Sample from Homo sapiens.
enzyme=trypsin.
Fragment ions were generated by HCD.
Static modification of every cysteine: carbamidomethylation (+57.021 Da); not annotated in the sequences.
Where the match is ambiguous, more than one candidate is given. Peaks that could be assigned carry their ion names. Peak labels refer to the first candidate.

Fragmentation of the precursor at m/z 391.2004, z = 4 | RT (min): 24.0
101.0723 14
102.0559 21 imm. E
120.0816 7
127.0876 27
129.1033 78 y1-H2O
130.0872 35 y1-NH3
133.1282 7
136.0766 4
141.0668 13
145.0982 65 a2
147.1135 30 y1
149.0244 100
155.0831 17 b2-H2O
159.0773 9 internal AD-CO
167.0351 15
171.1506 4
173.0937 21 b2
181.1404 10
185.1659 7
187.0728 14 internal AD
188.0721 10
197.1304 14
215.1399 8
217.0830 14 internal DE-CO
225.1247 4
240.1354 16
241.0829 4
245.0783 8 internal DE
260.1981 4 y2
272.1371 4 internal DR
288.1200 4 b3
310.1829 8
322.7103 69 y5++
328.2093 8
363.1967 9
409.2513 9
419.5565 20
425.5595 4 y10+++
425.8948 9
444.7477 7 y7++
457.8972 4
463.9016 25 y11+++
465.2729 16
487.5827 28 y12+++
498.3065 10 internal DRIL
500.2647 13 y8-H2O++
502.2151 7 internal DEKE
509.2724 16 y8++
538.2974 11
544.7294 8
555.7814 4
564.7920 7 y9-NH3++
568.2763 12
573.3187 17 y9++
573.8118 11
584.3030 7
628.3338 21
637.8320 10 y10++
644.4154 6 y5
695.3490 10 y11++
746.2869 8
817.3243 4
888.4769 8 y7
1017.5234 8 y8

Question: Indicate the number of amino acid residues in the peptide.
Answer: 13 amino acid residues.

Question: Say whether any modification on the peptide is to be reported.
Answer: None.

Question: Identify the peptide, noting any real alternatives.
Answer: TADEKEEDDRILK
Posterior probability: 0.99

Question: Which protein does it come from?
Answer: Zinc finger protein 106 (ZNF106, Q9H2Y7), residues 621 to 633.

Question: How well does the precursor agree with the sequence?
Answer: m/z calculated: 391.1981. Resulting error: +6.0 ppm.